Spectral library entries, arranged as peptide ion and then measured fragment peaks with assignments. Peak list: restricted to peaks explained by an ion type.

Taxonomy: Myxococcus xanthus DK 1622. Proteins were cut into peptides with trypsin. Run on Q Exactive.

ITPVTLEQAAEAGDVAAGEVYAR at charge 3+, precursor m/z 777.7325
171.113 9 int(VA)
175.119 26 y1
187.144 23 a2
197.129 15 b2-H2O
201.088 14 int(AE)
215.139 27 b2
242.150 8 int(VAA)
244.093 19 int(AGD)
246.156 11 y2
272.125 14 int(AAE)
280.166 8 int(TPV-H2O)
298.177 11 int(TPV)
357.177 9 int(DVAA)
409.222 15 y3
411.261 15 b4
508.289 23 y4
540.305 12 int(PVTLE)
637.331 13 y5
668.361 13 int(PVTLEQ)
694.352 92 y6
765.389 78 y7
836.427 100 y8
935.496 23 y9
953.534 12 b9
1024.570 9 b10
1050.528 14 y10
1107.543 28 y11
1153.609 10 b11
1178.581 11 y12
1396.695 9 b14
Chance of being right: 99%